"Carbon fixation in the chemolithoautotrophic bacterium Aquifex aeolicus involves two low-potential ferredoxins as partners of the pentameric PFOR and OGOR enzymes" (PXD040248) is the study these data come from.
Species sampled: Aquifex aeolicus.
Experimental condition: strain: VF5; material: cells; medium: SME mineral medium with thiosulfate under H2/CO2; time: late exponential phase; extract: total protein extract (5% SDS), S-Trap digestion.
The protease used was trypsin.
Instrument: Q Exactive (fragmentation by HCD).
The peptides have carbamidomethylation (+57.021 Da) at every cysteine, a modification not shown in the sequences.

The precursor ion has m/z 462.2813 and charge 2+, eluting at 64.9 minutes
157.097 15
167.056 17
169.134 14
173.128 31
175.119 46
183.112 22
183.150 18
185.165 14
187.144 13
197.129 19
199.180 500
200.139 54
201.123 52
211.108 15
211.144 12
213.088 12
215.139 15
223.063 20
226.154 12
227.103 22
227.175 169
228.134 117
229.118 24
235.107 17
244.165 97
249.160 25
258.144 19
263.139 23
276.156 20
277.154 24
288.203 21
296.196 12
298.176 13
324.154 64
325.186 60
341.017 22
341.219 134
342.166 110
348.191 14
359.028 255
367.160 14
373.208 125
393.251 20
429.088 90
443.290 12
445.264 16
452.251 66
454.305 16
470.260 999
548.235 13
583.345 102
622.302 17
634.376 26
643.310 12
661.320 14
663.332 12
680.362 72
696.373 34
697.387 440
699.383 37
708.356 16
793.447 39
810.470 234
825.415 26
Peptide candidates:
  ILNLPPEK	uncertain, 50%
  ILNIPPEK	uncertain, 50%
Precursor neutral mass: 922.548 Da
What each peak is under the best match:
157.097 15 unknown
167.056 17 unknown
169.134 14 unknown
173.128 31 unknown
175.119 46 unknown
183.112 22 unknown
183.150 18 internal LP-CO
185.165 14 unknown
187.144 13 unknown
197.129 19 unknown
199.180 500 a2
200.139 54 internal LN-CO
201.123 52 unknown
211.108 15 unknown
211.144 12 internal LP
213.088 12 unknown
215.139 15 unknown
223.063 20 unknown
226.154 12 unknown
227.103 22 internal PE
227.175 169 b2
228.134 117 internal LN
229.118 24 unknown
235.107 17 unknown
244.165 97 unknown
249.160 25 unknown
258.144 19 y2-H2O
263.139 23 unknown
276.156 20 y2
277.154 24 unknown
288.203 21 unknown
296.196 12 unknown
298.176 13 unknown
324.154 64 internal PPE
325.186 60 internal NLP
341.017 22 unknown
341.219 134 b3
342.166 110 unknown
348.191 14 unknown
359.028 255 unknown
367.160 14 unknown
373.208 125 y3
393.251 20 unknown
429.088 90 unknown
443.290 12 unknown
445.264 16 unknown
452.251 66 y4-H2O
454.305 16 b4
470.260 999 y4
548.235 13 unknown
583.345 102 y5
622.302 17 unknown
634.376 26 unknown
643.310 12 unknown
661.320 14 unknown
663.332 12 unknown
680.362 72 y6-NH3
696.373 34 unknown
697.387 440 y6
699.383 37 unknown
708.356 16 unknown
793.447 39 y7-NH3
810.470 234 y7
825.415 26 unknown